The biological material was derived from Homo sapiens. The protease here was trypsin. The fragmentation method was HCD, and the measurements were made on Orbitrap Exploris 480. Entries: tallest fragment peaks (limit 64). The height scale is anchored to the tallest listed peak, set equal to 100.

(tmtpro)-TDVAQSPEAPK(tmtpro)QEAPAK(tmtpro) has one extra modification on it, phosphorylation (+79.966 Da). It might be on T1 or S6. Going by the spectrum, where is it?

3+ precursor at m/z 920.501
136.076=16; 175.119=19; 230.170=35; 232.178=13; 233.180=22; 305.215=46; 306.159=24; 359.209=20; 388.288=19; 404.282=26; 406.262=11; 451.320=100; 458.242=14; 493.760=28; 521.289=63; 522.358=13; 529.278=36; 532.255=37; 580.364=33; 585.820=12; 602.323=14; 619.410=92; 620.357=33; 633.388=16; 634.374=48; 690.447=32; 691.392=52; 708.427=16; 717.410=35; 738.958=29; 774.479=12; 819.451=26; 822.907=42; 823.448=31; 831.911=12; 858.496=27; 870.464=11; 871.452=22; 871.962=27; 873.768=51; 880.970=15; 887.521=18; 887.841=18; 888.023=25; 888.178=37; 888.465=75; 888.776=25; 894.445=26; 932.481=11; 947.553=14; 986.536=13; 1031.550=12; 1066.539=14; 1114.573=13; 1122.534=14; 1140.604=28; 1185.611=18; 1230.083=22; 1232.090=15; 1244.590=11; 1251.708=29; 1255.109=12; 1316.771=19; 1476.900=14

ion(s): b2 at 521.289, b3 at 620.357 and b4 at 691.392 | fits: S6 | does not fit: T1. The site is S6, that is, (tmtpro)-TDVAQS(ph)PEAPK(tmtpro)QEAPAK(tmtpro).

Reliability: confident, 99%
Fragment ions: 305.215 intact tag | 406.262 b1 | 451.320 y1 | 521.289 b2 | 522.358 y2 | 619.410 y3 | 620.357 b3 | 690.447 y4 | 691.392 b4 | 738.958 y8^2 | 774.479 y9^2 | 819.451 b5 | 858.496 internal-PK(tmtpro)QEA | 887.521 y11^2 | 887.841 parent-98^3 | 888.023 y11^2 isotope | 888.178 parent-98^3 isotope | 947.553 y6 | 986.536 b13-98^2 | 1114.573 b8-98 | 1185.611 b9-98 | 1476.900 y8